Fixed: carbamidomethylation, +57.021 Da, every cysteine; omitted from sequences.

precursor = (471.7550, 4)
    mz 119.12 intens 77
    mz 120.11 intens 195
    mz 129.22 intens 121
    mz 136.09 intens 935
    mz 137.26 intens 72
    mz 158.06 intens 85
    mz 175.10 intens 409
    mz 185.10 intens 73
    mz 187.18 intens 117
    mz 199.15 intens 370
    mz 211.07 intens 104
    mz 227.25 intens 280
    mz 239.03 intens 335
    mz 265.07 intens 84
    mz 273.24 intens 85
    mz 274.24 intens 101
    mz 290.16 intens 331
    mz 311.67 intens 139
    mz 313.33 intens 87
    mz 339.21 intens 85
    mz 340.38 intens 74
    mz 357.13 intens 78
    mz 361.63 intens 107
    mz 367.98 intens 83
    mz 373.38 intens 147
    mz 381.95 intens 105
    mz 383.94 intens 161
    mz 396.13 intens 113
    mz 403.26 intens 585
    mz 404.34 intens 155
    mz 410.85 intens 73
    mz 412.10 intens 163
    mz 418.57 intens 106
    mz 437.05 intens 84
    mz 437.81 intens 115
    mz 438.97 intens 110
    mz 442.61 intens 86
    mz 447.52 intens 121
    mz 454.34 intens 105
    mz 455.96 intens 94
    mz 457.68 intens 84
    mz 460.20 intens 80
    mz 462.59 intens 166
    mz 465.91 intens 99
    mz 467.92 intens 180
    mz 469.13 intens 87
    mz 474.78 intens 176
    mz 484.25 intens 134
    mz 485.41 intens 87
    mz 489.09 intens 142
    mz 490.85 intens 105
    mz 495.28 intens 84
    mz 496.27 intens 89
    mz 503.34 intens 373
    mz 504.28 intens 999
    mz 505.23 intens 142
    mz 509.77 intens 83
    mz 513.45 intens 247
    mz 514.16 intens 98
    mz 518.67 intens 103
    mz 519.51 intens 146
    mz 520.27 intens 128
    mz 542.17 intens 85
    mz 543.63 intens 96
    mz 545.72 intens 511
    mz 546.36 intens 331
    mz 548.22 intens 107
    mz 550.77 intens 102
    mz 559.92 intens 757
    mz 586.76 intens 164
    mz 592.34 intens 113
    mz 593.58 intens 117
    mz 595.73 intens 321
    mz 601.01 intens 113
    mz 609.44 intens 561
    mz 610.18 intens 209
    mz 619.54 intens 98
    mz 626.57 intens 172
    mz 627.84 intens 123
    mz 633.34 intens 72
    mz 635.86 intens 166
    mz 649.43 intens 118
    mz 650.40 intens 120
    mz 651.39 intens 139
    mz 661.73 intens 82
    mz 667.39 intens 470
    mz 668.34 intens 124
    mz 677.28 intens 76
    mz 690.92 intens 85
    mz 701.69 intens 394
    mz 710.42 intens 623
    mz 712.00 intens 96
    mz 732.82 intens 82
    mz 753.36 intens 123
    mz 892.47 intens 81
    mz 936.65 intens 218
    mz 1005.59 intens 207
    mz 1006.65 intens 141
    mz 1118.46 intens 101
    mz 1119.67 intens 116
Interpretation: LLTHPDRN(deam)GIVYTLDR
Estimated confidence: 98%
Alternative assignments: none
Modifications: deamidation on N8 | Error: +0.4 ppm | Intensity explained: 46% | Bonds covered: 11 of 15
Peak annotations:
  175.10 y1
  290.16 y2
  403.26 y3
  504.28 y4
  667.39 y5
  383.94 y6²⁺
  710.42 y12²⁺
  227.25 b2
  677.28 b6
  339.21 b6²⁺
  474.78 b8²⁺
  1005.59 b9
  503.34 b9²⁺
  559.92 b10²⁺
  609.44 b11²⁺
  690.92 b12²⁺
  650.40 y5-NH3
  199.15 a2
  649.43 a6 or y5-H2O
  136.09 Imm-Y
  404.34 y3+i
  505.23 y4+i
  668.34 y5+i
  1006.65 b9+i

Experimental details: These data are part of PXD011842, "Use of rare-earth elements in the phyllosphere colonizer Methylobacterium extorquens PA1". The material is from Methylorubrum extorquens PA1. Sample conditions: strain: PA1; material: bacterial cells. The protease used was trypsin. Spectra were acquired by HCD fragmentation; the instrument was Orbitrap Fusion. Expect fragment mass errors of up to 0.5 m/z.